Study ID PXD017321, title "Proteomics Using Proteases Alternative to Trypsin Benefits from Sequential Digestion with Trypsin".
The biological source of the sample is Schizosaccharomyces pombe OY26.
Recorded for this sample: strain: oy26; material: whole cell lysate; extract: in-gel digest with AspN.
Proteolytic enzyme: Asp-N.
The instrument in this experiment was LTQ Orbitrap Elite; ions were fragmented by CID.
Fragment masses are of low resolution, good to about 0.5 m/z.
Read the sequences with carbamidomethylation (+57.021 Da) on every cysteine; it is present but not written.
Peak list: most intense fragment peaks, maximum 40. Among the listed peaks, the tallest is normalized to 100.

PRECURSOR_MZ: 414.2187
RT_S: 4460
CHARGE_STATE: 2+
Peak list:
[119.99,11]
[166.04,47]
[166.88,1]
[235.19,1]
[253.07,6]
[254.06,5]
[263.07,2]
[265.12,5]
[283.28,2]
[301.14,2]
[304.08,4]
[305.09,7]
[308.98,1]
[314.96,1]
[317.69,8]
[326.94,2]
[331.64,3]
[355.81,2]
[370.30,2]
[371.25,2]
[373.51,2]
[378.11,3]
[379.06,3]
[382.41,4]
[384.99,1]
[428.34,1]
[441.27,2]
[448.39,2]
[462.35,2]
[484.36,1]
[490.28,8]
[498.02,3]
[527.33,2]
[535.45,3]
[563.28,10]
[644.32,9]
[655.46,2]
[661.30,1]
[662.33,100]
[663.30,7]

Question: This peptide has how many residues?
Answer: Peptide length = 7 residues.

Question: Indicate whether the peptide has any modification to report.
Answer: No reportable modification.

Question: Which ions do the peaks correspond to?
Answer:
m/z 166.04: y1 +F
m/z 265.12: y2 +V
m/z 527.33: y4 +VY
m/z 301.14: b3 +DGK
m/z 563.28: b5 +VY
m/z 662.33: b6 +V
m/z 283.28: b3-18
m/z 644.32: b6-18
m/z 119.99: imm F
m/z 663.30: b6 13C

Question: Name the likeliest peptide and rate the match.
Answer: DGKVYVF
How sure: 99%

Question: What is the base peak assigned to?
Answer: m/z 662.33, ion b6, the first 6 residues (DGKVYV), charge 1+.

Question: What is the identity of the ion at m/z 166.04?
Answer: The ion y1 accounts for m/z 166.04: the last residue (F), charge 1+.